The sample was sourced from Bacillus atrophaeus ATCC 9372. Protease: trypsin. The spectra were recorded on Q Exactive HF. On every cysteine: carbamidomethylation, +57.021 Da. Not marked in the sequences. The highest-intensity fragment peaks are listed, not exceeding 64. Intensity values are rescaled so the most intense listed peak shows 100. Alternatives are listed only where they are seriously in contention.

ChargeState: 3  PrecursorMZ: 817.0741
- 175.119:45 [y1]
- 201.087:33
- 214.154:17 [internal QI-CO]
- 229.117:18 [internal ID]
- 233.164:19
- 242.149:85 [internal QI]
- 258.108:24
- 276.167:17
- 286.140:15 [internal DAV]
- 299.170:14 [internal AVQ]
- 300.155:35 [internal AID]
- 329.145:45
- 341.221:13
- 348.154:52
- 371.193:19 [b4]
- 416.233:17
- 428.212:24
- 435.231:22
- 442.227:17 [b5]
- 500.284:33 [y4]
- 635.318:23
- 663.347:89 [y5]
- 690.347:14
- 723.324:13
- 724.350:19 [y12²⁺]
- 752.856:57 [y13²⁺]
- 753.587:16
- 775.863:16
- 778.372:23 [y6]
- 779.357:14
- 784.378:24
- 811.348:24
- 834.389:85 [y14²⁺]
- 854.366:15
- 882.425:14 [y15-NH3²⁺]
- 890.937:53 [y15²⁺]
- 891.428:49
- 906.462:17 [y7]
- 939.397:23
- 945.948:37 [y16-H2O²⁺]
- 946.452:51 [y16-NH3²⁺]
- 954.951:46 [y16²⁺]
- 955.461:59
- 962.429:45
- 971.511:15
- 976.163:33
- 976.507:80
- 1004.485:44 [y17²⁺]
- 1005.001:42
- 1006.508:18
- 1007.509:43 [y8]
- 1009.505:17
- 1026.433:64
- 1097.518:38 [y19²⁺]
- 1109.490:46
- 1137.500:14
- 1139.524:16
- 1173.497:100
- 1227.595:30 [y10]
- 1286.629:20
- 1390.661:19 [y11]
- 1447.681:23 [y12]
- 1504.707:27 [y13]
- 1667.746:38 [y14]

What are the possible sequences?
AAIDAVQIYGGYGYTKDYPVER, 0.99

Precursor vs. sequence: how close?
Computed m/z 817.0727, giving +1.8 ppm error.

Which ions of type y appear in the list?
y1, y4, y5, y6, y7, y8, y10, y11, y12, y13, y14, y15, y16, y17 and y19.

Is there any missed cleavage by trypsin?
Cleavage did not occur after K16; the total is 1.